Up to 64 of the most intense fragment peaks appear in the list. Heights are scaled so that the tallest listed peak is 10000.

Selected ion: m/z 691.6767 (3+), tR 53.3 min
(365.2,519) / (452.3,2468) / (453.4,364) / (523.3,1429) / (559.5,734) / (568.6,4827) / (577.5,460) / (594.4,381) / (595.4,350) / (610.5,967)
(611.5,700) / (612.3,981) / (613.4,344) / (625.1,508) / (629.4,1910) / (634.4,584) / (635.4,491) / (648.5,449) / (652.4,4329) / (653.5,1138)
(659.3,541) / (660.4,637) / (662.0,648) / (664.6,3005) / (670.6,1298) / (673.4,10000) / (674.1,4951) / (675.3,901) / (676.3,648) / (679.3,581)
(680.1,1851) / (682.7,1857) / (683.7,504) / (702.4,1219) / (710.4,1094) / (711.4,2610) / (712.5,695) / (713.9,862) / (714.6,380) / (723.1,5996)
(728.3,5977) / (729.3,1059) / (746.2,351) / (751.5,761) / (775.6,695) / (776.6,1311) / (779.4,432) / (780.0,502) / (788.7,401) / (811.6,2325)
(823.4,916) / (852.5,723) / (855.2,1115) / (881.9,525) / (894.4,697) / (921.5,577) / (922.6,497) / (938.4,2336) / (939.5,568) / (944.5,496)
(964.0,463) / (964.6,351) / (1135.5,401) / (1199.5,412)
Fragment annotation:
m/z 365.2: y3
m/z 452.3: y4
m/z 453.4: y4 isotope
m/z 523.3: y5
m/z 568.6: y11^2+
m/z 612.3: b7-NH3
m/z 613.4: b7-NH3 isotope
m/z 625.1: y12^2+
m/z 629.4: b7
m/z 634.4: y6-H2O
m/z 652.4: y6
m/z 653.5: y6 isotope
m/z 662.0: b14^2+
m/z 664.6: y13-H2O^2+
m/z 673.4: y13^2+
m/z 702.4: b15-H2O^2+
m/z 710.4: b8-H2O
m/z 711.4: b15^2+ or b8-NH3
m/z 713.9: y14-H2O^2+
m/z 723.1: y14^2+
m/z 728.3: b8
m/z 729.3: b8 isotope
m/z 751.5: y7
m/z 779.4: y15^2+
m/z 811.6: b17^2+
m/z 852.5: y8
m/z 855.2: b18^2+
m/z 938.4: b10
m/z 939.5: b10 isotope
m/z 964.0: b20^2+
ID: AADSGNLVPLPGETVEASAM(ox)K
Probability correct: 99%
Modifications: oxidation on M20; Molecular formula: C87H145N23O33S; Monoisotopic mass: 2072.0096 Da; Error: -0.6 ppm; Bonds covered: 12 of 20; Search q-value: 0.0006; Precursor neutral mass: 2072.008 Da; Order taken from the database: A1-N6, P11-E13, A19-M20

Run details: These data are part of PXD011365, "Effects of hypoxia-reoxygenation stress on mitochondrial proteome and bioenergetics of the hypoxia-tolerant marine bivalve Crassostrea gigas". Sampled organism(s): Magallana gigas. Experimental condition: material: gill mitochondria. enzyme=trypsin. Frag. method: CID. Fragments were measured at unit resolution, so match them within 0.5 m/z.